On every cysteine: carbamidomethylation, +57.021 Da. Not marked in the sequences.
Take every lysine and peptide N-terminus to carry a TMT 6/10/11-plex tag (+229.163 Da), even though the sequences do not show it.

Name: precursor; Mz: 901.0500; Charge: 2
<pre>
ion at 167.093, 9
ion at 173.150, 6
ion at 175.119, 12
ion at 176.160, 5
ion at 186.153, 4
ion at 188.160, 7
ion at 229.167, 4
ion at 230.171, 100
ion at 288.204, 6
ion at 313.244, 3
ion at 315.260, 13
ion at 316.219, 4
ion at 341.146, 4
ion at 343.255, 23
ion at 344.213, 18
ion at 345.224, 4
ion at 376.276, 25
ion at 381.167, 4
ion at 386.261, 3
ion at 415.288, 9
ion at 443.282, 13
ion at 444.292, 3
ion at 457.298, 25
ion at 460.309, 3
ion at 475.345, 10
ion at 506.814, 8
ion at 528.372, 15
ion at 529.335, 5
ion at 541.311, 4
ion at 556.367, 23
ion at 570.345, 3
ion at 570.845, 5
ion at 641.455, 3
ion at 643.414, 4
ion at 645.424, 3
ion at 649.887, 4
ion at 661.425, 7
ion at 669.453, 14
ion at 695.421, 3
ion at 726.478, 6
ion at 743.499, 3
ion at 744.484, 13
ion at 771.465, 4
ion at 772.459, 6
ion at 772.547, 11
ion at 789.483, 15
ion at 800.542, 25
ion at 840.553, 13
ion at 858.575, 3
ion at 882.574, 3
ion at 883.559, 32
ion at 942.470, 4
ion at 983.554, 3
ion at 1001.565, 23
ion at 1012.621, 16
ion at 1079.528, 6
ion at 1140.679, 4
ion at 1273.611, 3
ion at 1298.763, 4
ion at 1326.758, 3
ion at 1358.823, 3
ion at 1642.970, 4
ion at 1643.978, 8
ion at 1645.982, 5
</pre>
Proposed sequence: NVKPDQWVK
Confidence: 90%
Elemental formula: C75[13C]12H140N17[15N]3O20
Theoretical neutral mass: 1800.0866 Da
Share of listed intensity explained: 51%
Bond coverage: 7 of 8
Organism: Mus musculus
Order not fixed by the main ion series: P4-D5
Assigned peaks: [(230.17, "whole tag"), (316.22, "a1"), (341.15, "internal-PDQ"), (344.21, "b1"), (376.28, "y1"), (415.29, "a2"), (443.28, "b2"), (475.35, "y2"), (506.81, "b5^2+"), (570.35, "internal-KPD"), (570.85, "b6^2+"), (643.41, "y3-H2O"), (661.43, "y3"), (772.46, "y4-NH3"), (772.55, "a3"), (789.48, "y4"), (800.54, "b3"), (983.55, "y6-H2O"), (1001.57, "y6"), (1012.62, "b5"), (1140.68, "b6"), (1298.76, "a7"), (1326.76, "b7"), (1358.82, "y7")]

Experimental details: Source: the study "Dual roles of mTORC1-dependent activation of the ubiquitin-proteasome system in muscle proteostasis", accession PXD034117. Taxon: Mus musculus. Gastrocnemius or tibialis anterior lysed in SDC, trypsin digested, TMT 10-plex labeled, high-pH fractionated into 12 fractions; nanoLC (EASY-nLC 1000, C18, 90 min gradient) on Q Exactive HF, HCD. Experimental condition: material: skeletal muscle. Proteolysis was carried out with trypsin. Instrument = Q Exactive HF.